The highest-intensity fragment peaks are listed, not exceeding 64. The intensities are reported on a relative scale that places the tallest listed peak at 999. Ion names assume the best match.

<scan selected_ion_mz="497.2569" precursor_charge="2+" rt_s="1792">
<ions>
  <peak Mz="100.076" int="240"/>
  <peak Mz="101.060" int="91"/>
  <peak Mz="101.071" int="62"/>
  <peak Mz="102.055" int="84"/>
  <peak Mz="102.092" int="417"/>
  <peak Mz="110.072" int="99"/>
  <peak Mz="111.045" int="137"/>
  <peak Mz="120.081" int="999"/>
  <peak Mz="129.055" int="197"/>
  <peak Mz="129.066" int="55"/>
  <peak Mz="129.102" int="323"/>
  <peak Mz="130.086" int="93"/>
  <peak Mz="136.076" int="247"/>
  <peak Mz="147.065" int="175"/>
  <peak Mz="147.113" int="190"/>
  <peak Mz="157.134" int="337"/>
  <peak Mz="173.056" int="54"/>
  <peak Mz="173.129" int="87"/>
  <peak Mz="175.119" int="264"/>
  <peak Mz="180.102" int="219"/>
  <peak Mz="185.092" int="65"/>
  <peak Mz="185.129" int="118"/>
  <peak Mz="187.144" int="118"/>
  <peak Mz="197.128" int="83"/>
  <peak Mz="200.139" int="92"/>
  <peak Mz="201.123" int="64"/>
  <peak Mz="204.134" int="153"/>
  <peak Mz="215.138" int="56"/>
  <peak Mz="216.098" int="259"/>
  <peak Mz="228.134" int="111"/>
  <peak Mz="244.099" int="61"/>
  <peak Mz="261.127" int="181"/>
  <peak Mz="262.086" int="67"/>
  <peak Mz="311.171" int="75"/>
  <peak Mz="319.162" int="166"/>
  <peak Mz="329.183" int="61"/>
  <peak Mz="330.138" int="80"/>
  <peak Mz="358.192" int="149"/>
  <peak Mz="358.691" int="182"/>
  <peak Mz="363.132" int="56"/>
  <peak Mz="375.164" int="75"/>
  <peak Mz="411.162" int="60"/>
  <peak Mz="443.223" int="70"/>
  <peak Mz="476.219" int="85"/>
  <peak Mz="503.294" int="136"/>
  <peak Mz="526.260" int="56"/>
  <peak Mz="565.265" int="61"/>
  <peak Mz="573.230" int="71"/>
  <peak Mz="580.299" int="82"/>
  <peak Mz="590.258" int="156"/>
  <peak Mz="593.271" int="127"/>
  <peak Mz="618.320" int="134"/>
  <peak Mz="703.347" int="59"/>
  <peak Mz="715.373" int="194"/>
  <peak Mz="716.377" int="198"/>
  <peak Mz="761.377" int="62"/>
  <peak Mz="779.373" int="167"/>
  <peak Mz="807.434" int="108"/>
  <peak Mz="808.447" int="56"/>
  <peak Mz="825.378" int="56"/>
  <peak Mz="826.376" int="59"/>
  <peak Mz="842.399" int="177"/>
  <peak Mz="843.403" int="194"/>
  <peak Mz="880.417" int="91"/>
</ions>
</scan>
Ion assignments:
y1+ +R	175.12
y5+	593.27
y7+ +SV	779.37
y8+ +T	880.42
b2+ +IT	215.14
b2-H2O+	197.13
a2+	187.14
imm(E)	102.06
Sequences that fit:
1. ITSVMEASR (high, 90%)
Formula: C40H72N12O15S
Calculated mass: 992.4961 Da
Precursor mass error: +3.2 ppm
Share of listed intensity explained: 11%
Measured neutral mass: 992.499 Da

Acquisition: Sample organism: Drosophila melanogaster. Digestion protease: trypsin. Data were collected with HCD fragmentation on Q Exactive.